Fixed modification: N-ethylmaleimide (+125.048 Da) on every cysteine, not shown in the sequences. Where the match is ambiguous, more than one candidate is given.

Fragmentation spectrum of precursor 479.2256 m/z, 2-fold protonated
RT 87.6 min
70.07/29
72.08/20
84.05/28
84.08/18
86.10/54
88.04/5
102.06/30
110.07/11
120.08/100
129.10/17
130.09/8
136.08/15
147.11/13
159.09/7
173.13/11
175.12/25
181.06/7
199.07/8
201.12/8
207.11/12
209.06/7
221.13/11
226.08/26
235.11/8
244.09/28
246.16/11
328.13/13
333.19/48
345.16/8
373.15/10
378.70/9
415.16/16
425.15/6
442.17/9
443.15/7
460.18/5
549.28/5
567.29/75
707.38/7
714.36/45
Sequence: ENFSFSAR
ID confidence: near certain, 99%
Modifications: none
Precursor mass error: +1.5 ppm
Explained intensity: 58%
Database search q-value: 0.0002
Source protein: Toutatis, isoform E (tou, A8DYA3)
Protein positions: 1012-1019
Taxon: Drosophila melanogaster
Residues whose order the peaks leave open: E1-N2, S4-F5
What each peak is:
ion	m/z
y_1	175.12
y_2	246.16
y_3	333.19
y_5	567.29
y_6	714.36
b_2	244.09
y_5-H2O	549.28
b_2-H2O	226.08
b_3-H2O	373.15
b_4-H2O	460.18
a_1	102.06
int(FS-CO)	207.11
int(FS)	235.11
immonium E-H2O	84.05
immonium F	120.08

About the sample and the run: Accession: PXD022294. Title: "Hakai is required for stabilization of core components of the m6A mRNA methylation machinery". Species: Drosophila melanogaster. Sample conditions: strain: S2R+; material: cells; genotype: control knockdown (lacZ dsRNA). The peptides come from proteins digested with trypsin. Fragmentation: HCD; instrument: Q Exactive Plus.